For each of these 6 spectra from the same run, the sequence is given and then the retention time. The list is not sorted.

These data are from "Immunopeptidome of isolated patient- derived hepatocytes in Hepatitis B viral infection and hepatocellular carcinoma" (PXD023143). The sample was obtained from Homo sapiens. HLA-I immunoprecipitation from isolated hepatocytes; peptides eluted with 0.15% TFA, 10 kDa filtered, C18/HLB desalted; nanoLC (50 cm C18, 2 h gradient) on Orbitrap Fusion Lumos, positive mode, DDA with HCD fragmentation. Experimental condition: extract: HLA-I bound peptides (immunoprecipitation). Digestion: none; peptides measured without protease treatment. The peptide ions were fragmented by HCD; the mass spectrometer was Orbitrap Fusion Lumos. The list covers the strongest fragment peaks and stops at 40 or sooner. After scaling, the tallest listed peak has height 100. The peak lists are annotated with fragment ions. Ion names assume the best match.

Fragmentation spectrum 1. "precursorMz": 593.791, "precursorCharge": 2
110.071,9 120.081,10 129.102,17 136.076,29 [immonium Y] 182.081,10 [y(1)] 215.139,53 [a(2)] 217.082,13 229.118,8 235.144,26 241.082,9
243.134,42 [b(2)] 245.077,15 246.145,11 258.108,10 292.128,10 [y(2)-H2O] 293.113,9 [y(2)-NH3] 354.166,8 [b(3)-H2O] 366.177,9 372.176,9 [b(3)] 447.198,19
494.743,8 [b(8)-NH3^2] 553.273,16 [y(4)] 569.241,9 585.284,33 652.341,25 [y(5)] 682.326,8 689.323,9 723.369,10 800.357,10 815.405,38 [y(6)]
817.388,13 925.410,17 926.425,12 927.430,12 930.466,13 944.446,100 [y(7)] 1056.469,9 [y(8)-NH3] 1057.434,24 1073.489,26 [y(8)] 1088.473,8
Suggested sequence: LEEYVRSQY
Chance of being right: 99%
Retention time: 44.8 min

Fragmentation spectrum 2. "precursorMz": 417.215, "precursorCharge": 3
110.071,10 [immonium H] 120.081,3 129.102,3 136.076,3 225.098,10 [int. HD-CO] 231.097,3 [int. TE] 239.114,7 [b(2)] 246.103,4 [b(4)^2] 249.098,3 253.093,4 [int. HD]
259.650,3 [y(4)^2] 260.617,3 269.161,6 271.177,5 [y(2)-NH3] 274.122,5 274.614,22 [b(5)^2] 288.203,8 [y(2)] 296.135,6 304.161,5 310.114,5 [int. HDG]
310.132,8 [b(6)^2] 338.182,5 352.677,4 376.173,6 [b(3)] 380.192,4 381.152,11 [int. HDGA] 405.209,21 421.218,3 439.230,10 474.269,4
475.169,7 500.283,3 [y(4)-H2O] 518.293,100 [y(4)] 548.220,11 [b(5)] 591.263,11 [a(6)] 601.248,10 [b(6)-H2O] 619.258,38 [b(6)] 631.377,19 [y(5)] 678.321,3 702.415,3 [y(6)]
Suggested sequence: THHDGAITERL
Chance of being right: 99%
Retention time: 33.1 min

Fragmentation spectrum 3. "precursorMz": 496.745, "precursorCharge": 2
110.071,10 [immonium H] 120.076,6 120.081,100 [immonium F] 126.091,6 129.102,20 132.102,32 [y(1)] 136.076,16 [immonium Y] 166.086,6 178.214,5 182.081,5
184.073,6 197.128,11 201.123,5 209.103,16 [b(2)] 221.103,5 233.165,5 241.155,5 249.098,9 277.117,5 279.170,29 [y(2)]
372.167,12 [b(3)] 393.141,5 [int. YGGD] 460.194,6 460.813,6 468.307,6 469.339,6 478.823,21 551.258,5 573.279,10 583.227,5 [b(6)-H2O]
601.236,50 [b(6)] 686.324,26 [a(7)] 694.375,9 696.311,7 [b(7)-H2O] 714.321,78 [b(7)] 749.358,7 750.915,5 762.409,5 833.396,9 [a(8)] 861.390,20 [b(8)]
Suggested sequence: AHYGGDIFI
Chance of being right: 99%
Retention time: 67.6 min

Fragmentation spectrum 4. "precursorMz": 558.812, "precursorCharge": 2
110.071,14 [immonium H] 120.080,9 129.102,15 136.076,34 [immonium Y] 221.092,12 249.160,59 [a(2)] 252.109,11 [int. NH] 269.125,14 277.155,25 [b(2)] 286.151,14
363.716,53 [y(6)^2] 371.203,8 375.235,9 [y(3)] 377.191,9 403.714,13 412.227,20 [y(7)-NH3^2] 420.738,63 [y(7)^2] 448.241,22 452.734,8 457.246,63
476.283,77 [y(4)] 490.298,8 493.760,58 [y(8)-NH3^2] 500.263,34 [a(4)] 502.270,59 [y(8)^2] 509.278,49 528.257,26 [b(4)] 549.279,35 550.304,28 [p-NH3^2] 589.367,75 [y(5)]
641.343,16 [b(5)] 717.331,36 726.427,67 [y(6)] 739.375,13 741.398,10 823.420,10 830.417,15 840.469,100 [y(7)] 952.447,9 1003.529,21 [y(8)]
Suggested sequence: IYNHITTRV
Chance of being right: 99%
Retention time: 38.3 min

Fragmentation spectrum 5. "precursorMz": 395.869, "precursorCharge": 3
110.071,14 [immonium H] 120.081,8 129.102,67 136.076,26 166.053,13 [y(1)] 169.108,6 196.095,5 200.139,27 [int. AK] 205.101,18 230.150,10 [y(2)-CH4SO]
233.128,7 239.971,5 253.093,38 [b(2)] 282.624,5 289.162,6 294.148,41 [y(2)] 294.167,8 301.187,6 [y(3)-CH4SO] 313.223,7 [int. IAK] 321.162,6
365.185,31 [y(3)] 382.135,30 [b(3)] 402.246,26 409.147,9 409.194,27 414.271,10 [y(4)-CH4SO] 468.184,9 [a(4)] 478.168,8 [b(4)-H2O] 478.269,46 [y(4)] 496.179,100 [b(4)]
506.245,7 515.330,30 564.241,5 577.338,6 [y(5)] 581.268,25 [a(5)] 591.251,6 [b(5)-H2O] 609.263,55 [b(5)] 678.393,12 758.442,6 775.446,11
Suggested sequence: DHENIVIAKM[Oxidation]
Chance of being right: 99%
Likely also present: RHDPYINRI, charge 3, m/z 395.22; its peaks: b(2) at 294.167, y(3) at 402.246, b(3) at 409.194, b(4) at 506.245, y(4) at 515.330, y(5) at 678.393, y(6) at 775.446
Retention time: 36.4 min

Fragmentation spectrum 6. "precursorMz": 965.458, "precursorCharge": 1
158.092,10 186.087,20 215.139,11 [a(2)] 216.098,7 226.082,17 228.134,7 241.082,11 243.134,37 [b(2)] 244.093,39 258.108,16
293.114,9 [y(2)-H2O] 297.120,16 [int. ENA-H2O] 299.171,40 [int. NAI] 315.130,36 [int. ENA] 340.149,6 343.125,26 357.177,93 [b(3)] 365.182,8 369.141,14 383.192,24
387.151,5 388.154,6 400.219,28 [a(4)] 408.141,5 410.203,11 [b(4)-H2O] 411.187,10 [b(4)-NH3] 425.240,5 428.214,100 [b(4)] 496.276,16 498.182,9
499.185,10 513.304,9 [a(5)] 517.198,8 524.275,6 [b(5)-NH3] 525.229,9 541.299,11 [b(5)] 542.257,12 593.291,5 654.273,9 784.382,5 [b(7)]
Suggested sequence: IENAINEY
Chance of being right: 99%
Retention time: 50.3 min